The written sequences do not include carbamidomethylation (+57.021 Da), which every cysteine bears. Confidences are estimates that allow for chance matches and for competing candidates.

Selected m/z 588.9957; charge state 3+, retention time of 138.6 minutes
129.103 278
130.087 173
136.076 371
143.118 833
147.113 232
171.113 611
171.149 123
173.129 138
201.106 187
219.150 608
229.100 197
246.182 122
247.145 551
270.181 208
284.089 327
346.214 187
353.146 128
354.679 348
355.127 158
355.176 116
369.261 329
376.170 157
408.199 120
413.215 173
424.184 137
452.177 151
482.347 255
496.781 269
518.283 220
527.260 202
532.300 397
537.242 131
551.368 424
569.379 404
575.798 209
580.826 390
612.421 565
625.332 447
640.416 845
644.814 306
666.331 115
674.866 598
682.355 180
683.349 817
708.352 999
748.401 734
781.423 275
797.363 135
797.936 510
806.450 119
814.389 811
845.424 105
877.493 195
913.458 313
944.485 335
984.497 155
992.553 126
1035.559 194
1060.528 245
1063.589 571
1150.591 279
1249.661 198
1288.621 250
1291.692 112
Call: AVVFVVDSAAFQREVK, near certain, 99%
Modifications: none; Precursor error: +4.7 ppm; Intensity explained: 31%; Backbone bonds with an ion: 10 of 15; Organism: Mus musculus; Neutral mass: 1763.965 Da; Order not fixed by the main ion series: A1-V2, S8-A9, F11-E14
Labelled peaks: 147.113 -> y1, 246.182 -> y2, 806.450 -> y6, 877.493 -> y7, 1035.559 -> y9, 518.283 -> y9(2+), 1150.591 -> y10, 575.798 -> y10(2+), 1249.661 -> y11, 625.332 -> y11(2+), 674.866 -> y12(2+), 748.401 -> y13(2+), 797.936 -> y14(2+), 171.113 -> b2, 270.181 -> b3, 129.103 -> y1-H2O, 130.087 -> y1-NH3, 143.118 -> a2, 346.214 -> internal VVF

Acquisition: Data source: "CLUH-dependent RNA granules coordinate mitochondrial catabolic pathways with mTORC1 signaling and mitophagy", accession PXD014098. Sample: Mus musculus. The sample: material: primary hepatocytes; genotype: liver-specific Cluh knockout. Cleaved with trypsin. Spectra were recorded on Q Exactive using HCD fragmentation.